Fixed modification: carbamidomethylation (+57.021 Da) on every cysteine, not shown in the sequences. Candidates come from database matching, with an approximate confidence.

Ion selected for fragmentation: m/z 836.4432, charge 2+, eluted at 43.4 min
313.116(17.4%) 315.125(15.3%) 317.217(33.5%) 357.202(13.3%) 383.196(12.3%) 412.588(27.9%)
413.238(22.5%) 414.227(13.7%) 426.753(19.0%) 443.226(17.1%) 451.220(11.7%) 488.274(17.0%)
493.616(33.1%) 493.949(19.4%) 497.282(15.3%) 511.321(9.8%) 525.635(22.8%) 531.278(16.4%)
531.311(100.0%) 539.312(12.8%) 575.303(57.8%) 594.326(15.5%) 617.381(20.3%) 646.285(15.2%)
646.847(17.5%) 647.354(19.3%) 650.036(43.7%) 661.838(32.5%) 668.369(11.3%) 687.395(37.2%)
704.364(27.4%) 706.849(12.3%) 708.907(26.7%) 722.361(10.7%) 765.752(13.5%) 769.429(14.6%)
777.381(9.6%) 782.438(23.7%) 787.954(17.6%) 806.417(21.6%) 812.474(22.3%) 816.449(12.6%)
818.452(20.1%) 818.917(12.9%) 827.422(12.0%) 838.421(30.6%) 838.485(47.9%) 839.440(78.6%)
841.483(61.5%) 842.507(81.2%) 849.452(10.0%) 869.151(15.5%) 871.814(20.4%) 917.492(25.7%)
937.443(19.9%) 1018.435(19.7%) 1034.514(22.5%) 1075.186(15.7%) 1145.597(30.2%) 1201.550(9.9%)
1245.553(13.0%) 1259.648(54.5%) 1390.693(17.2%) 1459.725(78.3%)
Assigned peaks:
* 317.22 = y3
* 413.24 = b4
* 687.40 = y6
* 816.45 = y7
* 827.42 = parent-H2O²⁺
* 838.42 = b8-H2O
* 917.49 = y8
* 1145.60 = y10
* 1259.65 = y11
* 1459.73 = y13
Call: VIAENIDTEEIQGLK
ID confidence: 99%
Mass error: -0.5 ppm
Bond coverage: 7 of 14
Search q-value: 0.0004
Precursor neutral mass: 1670.872 Da

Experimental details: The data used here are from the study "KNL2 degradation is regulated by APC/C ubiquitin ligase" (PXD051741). Material from Arabidopsis thaliana was analysed. Sample conditions: extract: IgG bead affinity purification, in-gel tryptic digest. Proteins were subjected to digestion with trypsin. The instrument was maXis.